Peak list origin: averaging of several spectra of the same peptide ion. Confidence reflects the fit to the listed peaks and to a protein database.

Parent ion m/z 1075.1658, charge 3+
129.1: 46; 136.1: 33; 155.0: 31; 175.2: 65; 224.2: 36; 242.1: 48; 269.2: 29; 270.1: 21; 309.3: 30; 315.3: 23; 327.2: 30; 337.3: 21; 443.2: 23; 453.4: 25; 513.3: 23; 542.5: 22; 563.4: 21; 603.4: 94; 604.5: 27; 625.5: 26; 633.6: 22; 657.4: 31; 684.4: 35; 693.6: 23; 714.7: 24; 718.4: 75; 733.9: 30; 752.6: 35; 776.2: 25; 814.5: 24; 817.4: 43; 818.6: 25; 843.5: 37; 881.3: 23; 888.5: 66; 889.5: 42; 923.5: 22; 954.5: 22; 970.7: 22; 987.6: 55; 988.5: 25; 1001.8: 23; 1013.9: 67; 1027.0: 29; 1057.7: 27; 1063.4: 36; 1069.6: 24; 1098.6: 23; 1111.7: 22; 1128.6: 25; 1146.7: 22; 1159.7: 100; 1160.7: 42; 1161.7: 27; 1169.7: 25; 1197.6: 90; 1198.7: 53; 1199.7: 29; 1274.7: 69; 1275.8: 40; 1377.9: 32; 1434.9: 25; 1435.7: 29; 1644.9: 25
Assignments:
immonium Y: 136.1
b2: 155.0
y1: 175.2
b3-18: 224.2
b3: 242.1
a4: 327.2
b4-18: 337.3
y4: 603.4
y4 iso1: 604.5
y5: 718.4
b14^2+: 733.9
y6: 817.4
y6 iso1: 818.6
y7: 888.5
y7 iso1: 889.5
y8: 987.6
y8 iso1: 988.5
y19^2+: 1013.9
y20^2+: 1063.4
precursor-18^3+: 1069.6
b10: 1098.6
y10: 1159.7
y10 iso1: 1160.7
a11: 1169.7
b11: 1197.6
b11 iso1: 1198.7
y11: 1274.7
y11 iso1: 1275.8
y15: 1644.9
Best match: GPSIWDSFAHVPGN[Deamidated]IAGNQN[Deamidated]GDVAVDQYHR [0.85] or GPSIWDSFAHVPGNIAGNQ[Deamidated]N[Deamidated]GDVAVDQYHR [0.05]
The peaks do not settle the modification site.
Theoretical neutral mass: 3222.4755 Da
Matched intensity: 59%
Order not fixed by the main ion series: G1-P2, I4-H10, P12-N14, A16-Q19, G21-D22, Q27-H29

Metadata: Origin (species): Zea mays. Frag. method: HCD. The fragment scans are low resolution (about ±0.5 m/z).